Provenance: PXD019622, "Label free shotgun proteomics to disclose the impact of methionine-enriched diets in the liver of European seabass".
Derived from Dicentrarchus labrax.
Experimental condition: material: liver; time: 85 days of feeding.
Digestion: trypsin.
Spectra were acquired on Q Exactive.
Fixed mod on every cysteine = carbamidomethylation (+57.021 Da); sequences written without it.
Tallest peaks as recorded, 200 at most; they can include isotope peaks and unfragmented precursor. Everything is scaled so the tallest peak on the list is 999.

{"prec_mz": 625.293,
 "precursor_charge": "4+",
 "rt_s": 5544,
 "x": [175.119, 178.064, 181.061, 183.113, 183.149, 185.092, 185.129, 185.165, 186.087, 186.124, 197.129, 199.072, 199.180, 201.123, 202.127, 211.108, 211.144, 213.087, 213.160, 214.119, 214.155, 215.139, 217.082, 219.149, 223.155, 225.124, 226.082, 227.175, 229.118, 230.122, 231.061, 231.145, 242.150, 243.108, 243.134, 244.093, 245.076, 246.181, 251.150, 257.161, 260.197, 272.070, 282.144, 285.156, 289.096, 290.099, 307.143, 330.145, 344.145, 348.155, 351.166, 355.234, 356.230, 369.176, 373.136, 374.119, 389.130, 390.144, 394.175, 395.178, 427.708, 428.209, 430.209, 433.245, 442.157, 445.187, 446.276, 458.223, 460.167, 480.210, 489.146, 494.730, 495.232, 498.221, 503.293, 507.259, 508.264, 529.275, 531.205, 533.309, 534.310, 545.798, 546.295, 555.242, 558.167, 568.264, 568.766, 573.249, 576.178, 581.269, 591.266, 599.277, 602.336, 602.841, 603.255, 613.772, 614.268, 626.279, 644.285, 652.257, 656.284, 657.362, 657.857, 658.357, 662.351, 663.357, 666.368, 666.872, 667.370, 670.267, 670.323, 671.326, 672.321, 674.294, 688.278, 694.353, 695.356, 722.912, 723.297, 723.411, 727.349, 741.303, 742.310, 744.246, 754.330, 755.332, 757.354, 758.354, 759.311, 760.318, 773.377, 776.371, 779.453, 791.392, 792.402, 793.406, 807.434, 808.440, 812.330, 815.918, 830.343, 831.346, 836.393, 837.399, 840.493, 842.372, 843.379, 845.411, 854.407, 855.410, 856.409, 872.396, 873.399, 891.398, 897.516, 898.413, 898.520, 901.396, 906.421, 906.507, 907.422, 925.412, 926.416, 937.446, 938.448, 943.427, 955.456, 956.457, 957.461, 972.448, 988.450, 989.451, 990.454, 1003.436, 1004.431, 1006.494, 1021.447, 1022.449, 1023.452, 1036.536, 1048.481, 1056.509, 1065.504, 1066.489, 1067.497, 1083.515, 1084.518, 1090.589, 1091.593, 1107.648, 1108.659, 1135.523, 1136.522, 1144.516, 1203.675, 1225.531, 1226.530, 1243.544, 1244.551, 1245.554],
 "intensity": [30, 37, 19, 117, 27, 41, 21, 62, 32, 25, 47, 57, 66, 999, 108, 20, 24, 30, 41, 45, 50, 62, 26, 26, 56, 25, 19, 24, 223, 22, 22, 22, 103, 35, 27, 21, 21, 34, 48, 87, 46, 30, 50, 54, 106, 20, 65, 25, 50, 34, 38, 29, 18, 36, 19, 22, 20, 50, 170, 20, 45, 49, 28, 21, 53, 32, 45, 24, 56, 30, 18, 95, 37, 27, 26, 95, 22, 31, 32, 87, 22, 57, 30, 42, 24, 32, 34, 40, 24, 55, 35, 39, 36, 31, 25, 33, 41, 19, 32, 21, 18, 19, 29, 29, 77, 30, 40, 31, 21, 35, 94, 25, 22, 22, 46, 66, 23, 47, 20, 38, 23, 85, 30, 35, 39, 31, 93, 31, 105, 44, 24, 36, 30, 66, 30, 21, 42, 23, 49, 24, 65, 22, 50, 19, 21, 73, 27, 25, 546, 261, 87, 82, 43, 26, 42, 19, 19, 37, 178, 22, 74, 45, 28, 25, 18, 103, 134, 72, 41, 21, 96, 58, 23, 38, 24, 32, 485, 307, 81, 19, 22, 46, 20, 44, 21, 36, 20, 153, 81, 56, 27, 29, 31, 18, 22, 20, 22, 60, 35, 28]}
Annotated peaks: y2 +CK at 307.143, y3 +S at 394.175, y4 +L at 507.259, y5 +Y at 670.323, y6 +S at 757.354, y7 +P at 854.407, y7++ at 427.708, y8 +T at 955.456, y9 +Q at 1083.515, y10 +C at 1243.544, y22++ at 1135.523, y22++++ at 568.264, b2 +EV at 229.118, b6 at 573.249, b7 +D at 688.278, b8 +A at 759.311, b9 +L at 872.396, y7-H2O at 836.393, y8-H2O at 937.446, y9-H2O at 1065.504, y9-NH3 at 1066.489, y10-H2O at 1225.531, b2-H2O at 211.108, b3-H2O at 282.144, b4-H2O at 369.176, b5-H2O at 498.221, b6-H2O at 555.242, b7-H2O at 670.267, b8-H2O at 741.303, a2 at 201.123, int PS at 185.092, int AL at 185.129, int LV-CO at 185.165, int AGG at 186.087, int SE-H2O at 199.072, int LV at 213.160, int GGV at 214.119, int SE at 217.082, int GDA at 244.093, int VAGG at 285.156, int CQ at 289.096, int PSY-H2O at 330.145, int PSY at 348.155, int ALVA at 355.234, int EGDA at 373.136, int SEGD at 389.130, int CQT at 390.144, int GVCQ at 445.187, a2 13C at 202.127, b2 13C at 230.122, int CQ 13C at 290.099, y3 13C at 395.178, y7++ 13C at 428.209, y4 13C at 508.264, y5 13C at 671.326, b8-H2O 13C at 742.310, y6 13C at 758.354, b8 13C at 760.318, y7-H2O 13C at 837.399, y7 13C at 855.410, y7 13C2 at 856.409, b9 13C at 873.399, y8-H2O 13C at 938.448, y8 13C at 956.457, y8 13C2 at 957.461, y9-NH3 13C at 1067.497, y9 13C at 1084.518, y10-H2O 13C at 1226.530, y10 13C at 1244.551, y10 13C2 at 1245.554
Putative peptide: EVASEGDALVAGGVCQTPSYLSCK
Match confidence: 0.99
Mods: only the fixed ones
Formula: C104H168N28O39S2
Intensity explained: 46%
Backbone bonds with an ion: 14 of 23
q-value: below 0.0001
Observed mass: 2497.143 Da